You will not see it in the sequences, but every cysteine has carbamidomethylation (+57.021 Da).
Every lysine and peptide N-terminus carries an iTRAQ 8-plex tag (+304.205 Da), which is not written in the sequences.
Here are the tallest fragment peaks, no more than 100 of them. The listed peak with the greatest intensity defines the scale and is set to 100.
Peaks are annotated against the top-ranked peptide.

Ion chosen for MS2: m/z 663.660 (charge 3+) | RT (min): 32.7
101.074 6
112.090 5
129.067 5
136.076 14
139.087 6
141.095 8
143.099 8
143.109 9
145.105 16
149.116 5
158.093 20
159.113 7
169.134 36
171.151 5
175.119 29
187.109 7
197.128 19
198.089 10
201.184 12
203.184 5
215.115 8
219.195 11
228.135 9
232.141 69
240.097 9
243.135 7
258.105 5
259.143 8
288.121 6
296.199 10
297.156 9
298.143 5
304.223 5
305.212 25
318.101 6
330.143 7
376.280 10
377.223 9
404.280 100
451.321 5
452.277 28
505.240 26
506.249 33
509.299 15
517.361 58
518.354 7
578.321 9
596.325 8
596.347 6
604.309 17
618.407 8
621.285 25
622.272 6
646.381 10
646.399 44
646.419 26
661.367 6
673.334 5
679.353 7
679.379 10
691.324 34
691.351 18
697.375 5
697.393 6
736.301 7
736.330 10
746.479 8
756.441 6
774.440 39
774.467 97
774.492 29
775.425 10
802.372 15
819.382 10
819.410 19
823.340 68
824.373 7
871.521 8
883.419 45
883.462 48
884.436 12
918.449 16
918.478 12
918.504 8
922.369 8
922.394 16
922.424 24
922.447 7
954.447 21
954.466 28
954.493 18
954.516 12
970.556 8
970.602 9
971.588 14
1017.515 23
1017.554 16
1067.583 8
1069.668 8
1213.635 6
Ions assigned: 175.119 y1 | 506.249 y4 | 621.285 y5 | 736.301 y6 | 823.340 y7 | 922.424 y8 | 452.277 b1 | 509.299 b2 | 596.325 b3 | 697.375 b4 | 883.462 b6 | 954.493 b7 | 1067.583 b8 | 158.093 y1-NH3 | 259.143 y2-NH3 | 578.321 b3-H2O | 679.379 b4-H2O | 258.105 ADA internal | 288.121 TAD internal | 305.212 cleaved tag
Hits:
  FGSTADALVSDDETTR (0.99)
Bonds covered: 12 of 15
Source protein: SH3 domain-containing protein (MIA3, A0ABI7W3I9)
Residues: 284-299
Stretches of unproven order: A5-D6, E13-T15

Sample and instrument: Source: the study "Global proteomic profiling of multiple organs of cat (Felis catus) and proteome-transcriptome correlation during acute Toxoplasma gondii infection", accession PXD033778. The sample was sourced from Felis catus. The peptides come from proteins digested with trypsin. The instrument in this experiment was TripleTOF 5600.